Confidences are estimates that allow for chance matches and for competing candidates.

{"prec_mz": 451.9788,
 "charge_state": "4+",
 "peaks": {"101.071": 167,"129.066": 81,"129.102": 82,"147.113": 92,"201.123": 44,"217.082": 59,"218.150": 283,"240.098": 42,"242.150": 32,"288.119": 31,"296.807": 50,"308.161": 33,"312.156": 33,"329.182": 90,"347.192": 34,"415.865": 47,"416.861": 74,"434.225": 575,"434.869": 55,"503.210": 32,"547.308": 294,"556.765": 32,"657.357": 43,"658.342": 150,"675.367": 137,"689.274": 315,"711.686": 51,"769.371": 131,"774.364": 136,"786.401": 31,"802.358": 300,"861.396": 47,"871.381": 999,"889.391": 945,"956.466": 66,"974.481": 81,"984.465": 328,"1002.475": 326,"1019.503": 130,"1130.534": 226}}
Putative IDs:
1. GGGHGHGEISLQQISEAK | confident
Mods: none
Molecular formula: C75H121N25O27
Calculated mass: 1803.8864 Da
Matched intensity: 88%
Backbone bonds with an ion: 11 of 17
Source protein: Uncharacterized protein (A0A913WWE5)
Location: 40-57
Neutral mass: 1803.886 Da
Stretches of unproven order: G1-H6, G7-E8
Annotated peaks:
* 147.113 = y1
* 218.150 = y2
* 347.192 = y3
* 434.225 = y4
* 547.308 = y5
* 675.367 = y6
* 503.210 = b6
* 689.274 = b8
* 802.358 = b9
* 889.391 = b10
* 1002.475 = b11
* 1130.534 = b12
* 129.102 = y1-H2O
* 201.123 = y2-NH3
* 329.182 = y3-H2O
* 657.357 = y6-H2O
* 658.342 = y6-NH3
* 786.401 = y7-NH3
* 871.381 = b10-H2O
* 984.465 = b11-H2O
* 556.765 = b12-H2O++
* 774.364 = a9
* 861.396 = a10
* 974.481 = a11
* 217.082 = internal SE
* 242.150 = internal LQ
* 288.119 = internal SEA
* 101.071 = imm. Q

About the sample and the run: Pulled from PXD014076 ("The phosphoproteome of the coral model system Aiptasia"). organism=Exaiptasia diaphana. Experimental condition: material: whole anemones; extract: TiO2 phosphopeptide enrichment after high pH fractionation. Digestion enzyme: trypsin. The software merged each recognised isotope cluster into one peak at charge 1.